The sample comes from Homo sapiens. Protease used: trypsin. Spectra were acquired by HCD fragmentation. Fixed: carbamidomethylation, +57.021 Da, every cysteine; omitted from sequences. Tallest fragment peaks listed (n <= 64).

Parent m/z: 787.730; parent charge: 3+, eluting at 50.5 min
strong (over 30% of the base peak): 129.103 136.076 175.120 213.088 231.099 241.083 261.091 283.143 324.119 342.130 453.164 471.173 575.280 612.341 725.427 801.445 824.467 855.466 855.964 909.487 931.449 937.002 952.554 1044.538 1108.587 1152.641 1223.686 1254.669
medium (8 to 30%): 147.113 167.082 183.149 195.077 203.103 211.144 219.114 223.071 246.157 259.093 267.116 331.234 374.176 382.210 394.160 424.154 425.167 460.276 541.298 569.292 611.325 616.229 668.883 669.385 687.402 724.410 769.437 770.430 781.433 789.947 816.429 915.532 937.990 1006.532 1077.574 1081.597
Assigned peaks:
147.11 y(1)
331.23 y(3)
460.28 y(4)
687.40 y(6)
824.47 y(7)
952.55 y(8)
1081.60 y(9)
541.30 y(9)^2
1152.64 y(10)
1223.69 y(11)
612.34 y(11)^2
668.88 y(12)^2
725.43 y(13)^2
789.95 y(14)^2
855.47 y(15)^2
937.00 y(16)^2
259.09 b(2)
129.10 y(1)-H2O
669.39 y(6)-H2O
781.43 y(14)-NH3^2
241.08 b(2)-H2O
342.13 b(3)-H2O
471.17 b(4)-H2O
231.10 a(2)
261.09 int. ME
374.18 int. MEL
394.16 int. TEY
424.15 int. EYM
136.08 immonium Y
855.96 y(15)^2 iso1
Best match: EETEYMELLAAEKHQVEALK 99%
PTMs: none
Molecular formula: C103H165N25O36S
Monoisotopic mass: 2360.1570 Da
Matched intensity: 50%
Backbone bonds with an ion: 15 of 19
Organism: Homo sapiens
Observed mass: 2360.168 Da
Residues the ladder does not order: T3-E4, Q15-V16, A18-L19